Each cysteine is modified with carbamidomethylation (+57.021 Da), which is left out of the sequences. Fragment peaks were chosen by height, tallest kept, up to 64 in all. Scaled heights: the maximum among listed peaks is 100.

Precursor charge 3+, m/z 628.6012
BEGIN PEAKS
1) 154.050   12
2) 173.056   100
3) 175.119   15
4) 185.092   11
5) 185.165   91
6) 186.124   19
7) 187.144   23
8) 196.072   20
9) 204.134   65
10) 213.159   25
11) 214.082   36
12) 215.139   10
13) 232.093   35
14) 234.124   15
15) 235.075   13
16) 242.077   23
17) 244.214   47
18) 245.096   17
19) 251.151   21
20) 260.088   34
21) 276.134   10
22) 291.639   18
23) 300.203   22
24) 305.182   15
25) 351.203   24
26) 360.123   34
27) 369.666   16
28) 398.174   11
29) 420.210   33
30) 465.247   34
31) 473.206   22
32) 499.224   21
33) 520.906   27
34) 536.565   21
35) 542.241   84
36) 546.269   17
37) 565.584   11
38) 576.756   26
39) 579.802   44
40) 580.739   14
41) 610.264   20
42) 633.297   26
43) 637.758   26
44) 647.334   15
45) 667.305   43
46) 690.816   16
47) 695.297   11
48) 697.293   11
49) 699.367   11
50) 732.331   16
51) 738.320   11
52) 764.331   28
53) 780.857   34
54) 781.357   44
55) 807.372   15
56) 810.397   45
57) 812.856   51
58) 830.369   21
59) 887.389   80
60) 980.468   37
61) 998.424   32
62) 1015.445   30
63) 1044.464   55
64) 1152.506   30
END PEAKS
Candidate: DGSPM[Oxidation]DIHQGYSDNFGK
Assignment confidence: 99%
Modifications: oxidation on M5
Mass error: +1.4 ppm
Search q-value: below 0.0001
Protein match: DNA-directed RNA polymerases I, II, and III subunit RPABC3 (EHI_038570, C4LZP1)
Protein positions: 63-79
Measured neutral mass: 1882.782 Da
Residues whose order the peaks leave open: D1-G2, S12-D13, G16-K17
Assigned peaks: 173.056 [b2]; 186.124 [y2-H2O]; 204.134 [y2]; 232.093 [a3]; 242.077 [b3-H2O]; 260.088 [b3]; 351.203 [y3]; 360.123 [PM[Oxidation]D internal]; 465.247 [y4]; 473.206 [PM[Oxidation]DI internal]; 499.224 [y9-H2O++]; 542.241 [y14+++]; 576.756 [y10++]; 610.264 [PM[Oxidation]DIH internal]; 633.297 [y11++]; 667.305 [y6]; 690.816 [y12++]; 732.331 [y13-CH4SO++]; 738.320 [PM[Oxidation]DIHQ internal]; 764.331 [y13++]; 780.857 [y14-CH4SO++]; 781.357 [y14-CH4SO++ isotope]; 812.856 [y14++]; 830.369 [y7]; 887.389 [y8]; 998.424 [y9-NH3]; 1015.445 [y9]; 1152.506 [y10]

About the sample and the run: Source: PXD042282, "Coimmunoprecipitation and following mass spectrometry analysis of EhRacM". Taxonomy: Entamoeba histolytica HM-1:IMSS. DSP crosslinking, anti-HA agarose immunoprecipitation, HA-peptide elution; SP3 cleanup, reduction/alkylation, on-bead trypsin digestion; nanoLC C18 reverse-phase, Orbitrap Fusion Lumos DDA with HCD; Mascot/Scaffold search. Recorded for this sample: strain: HM-1:IMSS; material: trophozoites; genotype: HA-EhRacM overexpression; treatment: DSP crosslinking; medium: BIS medium; extract: anti-HA co-immunoprecipitation eluate. The protease here was trypsin. The measurements were made on Orbitrap Fusion Lumos.